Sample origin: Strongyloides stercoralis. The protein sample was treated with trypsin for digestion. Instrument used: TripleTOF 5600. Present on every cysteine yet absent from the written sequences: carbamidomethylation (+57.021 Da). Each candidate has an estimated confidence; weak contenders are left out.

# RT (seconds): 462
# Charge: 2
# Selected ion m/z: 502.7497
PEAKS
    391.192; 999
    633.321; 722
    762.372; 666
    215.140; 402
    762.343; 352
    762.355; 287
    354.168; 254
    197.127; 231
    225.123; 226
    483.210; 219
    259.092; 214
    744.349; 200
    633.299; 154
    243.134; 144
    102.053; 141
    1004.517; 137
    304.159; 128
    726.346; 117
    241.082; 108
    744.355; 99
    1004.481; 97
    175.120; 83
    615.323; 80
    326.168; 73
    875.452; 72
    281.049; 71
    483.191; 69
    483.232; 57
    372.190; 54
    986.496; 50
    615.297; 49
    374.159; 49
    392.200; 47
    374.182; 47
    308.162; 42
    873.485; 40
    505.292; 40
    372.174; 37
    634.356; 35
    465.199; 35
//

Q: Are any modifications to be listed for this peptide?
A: None to report.

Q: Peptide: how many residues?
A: The peptide is 8 residues long.

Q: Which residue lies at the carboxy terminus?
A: Arginine, R.

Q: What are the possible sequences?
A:
  ELEELSER (prob. 99%)

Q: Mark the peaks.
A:
102.05  a1
175.12  y1
215.14  a2
225.12  b2-H2O
241.08  internal-EE-H2O
243.13  b2
259.09  internal-EE
304.16  y2
308.16  y5-H2O²⁺
354.17  b3-H2O
372.17  b3
391.19  y3
483.21  b4-H2O
633.32  y5
744.36  y6-H2O
762.36  y6
875.45  y7
1004.48  parent

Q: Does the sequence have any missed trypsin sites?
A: It has none.

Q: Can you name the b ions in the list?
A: b2 and b3.

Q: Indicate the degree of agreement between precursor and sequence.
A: With a calculated m/z of 502.7484, the error comes to +2.6 ppm.